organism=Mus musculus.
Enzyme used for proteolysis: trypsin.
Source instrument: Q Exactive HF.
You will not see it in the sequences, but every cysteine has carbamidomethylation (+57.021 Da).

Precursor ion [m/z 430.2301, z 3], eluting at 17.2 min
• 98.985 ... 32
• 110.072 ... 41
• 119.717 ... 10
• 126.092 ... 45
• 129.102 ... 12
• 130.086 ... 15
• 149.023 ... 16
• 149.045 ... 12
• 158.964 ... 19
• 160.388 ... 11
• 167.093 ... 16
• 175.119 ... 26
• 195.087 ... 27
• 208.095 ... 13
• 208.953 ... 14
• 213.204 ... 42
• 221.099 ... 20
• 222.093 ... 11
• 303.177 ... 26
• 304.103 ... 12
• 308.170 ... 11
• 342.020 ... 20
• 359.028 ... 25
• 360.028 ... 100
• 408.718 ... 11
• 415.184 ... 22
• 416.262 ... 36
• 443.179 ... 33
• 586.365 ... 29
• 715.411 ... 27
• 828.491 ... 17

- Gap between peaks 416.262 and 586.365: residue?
  The interval measures 170.103 and matches lysine (K) with acetylation, residue mass 170.106.

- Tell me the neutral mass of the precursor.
  1287.668 Da, obtained as 3 × (m/z − 1.00728).

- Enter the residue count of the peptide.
  Peptide length = 10 residues.

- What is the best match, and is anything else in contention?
  EHGHLEK[+42.0106]LQR 99%

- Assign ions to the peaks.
  110.072 imm(H) | 126.092 imm(K(ac)-NH3) | 175.119 y_1 | 222.093 b_4-H2O++ | 303.177 y_2 | 308.170 GHL internal | 416.262 y_3 | 443.179 b_4-H2O | 586.365 y_4 | 715.411 y_5 | 828.491 y_6